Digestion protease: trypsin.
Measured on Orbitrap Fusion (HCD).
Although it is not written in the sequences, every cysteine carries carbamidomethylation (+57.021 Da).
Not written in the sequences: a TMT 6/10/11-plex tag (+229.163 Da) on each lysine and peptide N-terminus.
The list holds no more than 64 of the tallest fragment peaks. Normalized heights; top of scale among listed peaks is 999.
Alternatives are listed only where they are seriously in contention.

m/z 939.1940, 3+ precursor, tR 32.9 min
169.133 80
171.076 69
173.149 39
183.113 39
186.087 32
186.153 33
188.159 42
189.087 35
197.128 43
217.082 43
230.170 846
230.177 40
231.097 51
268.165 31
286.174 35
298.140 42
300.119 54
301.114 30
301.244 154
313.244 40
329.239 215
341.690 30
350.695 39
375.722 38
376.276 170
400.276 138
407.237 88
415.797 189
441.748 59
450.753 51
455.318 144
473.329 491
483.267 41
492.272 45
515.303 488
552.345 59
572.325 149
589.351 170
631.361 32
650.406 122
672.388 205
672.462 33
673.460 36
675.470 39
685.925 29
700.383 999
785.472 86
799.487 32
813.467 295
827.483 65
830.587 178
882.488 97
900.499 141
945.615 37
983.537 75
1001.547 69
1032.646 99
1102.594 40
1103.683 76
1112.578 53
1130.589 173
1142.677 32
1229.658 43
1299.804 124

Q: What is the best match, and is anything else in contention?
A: VADGQISTEVSEAPVASDKPK
How sure: firm, 99%

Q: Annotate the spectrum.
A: internal PV-CO 169.133, internal ST-H2O 171.076, internal GQ 186.087, internal ST 189.087, internal PV 197.128, internal SE 217.082, tag ion 230.170, internal TE 231.097, internal APV 268.165, internal EAP 298.140, internal DGQ 301.114, a1+ 301.244, b1+ 329.239, y1+ 376.276, b2+ 400.276, y3++ 415.797, y2-H2O+ 455.318, y2+ 473.329, b3+ 515.303, y6++ 552.345, b4+ 572.325, internal ASDK 631.361, y8++ 650.406, a5+ 672.388, y9++ 685.925, b5+ 700.383, a6+ 785.472, b6+ 813.467, internal PVASDK 827.483, y3+ 830.587, b7-H2O+ 882.488, b7+ 900.499, y4+ 945.615, b8-H2O+ 983.537, b8+ 1001.547, y5+ 1032.646, a9+ 1102.594, y6+ 1103.683, b9-H2O+ 1112.578, b9+ 1130.589, b10+ 1229.658, y8+ 1299.804